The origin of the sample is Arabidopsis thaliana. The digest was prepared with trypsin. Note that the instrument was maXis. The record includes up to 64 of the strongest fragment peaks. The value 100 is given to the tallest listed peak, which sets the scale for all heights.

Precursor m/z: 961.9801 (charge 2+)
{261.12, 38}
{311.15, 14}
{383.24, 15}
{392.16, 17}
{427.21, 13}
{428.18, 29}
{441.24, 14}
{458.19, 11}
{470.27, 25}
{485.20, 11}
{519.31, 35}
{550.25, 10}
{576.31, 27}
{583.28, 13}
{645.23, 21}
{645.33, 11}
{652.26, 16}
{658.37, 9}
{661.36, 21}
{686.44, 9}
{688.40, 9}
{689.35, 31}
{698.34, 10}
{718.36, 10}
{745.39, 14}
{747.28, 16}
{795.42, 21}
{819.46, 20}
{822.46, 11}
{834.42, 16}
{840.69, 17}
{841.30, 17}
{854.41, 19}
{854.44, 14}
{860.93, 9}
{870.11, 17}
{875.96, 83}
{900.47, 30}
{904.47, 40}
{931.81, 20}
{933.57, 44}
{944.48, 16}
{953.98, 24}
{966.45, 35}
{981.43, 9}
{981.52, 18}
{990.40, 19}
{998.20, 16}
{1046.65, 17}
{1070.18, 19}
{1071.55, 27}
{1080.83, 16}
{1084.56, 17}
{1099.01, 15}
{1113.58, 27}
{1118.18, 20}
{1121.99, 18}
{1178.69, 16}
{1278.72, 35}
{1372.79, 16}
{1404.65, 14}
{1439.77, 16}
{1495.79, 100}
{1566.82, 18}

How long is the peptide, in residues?
The peptide is 19 residues long.

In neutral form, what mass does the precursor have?
1921.946 Da, i.e. (m/z − 1.00728) × 2.

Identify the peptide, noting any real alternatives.
DGPSAGC(+57.02)TMITSLLSLATK
Probability correct: 99%

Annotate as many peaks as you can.
519.31 (y_5); 933.57 (y_9); 1046.65 (y_10 +I); 1278.72 (y_12 +TM); 1495.79 (y_14 +GC(+57.02)); 1566.82 (y_15 +A); 875.96 (y_17^2 +PS); 904.47 (y_18^2 +G); 428.18 (b_5); 485.20 (b_6 +G); 645.23 (b_7 +C(+57.02)); 990.40 (b_10 +TMI); 1404.65 (b_14)

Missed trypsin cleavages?
Missed cleavages: none.

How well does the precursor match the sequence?
A theoretical m/z of 961.9817 puts the error at -1.7 ppm.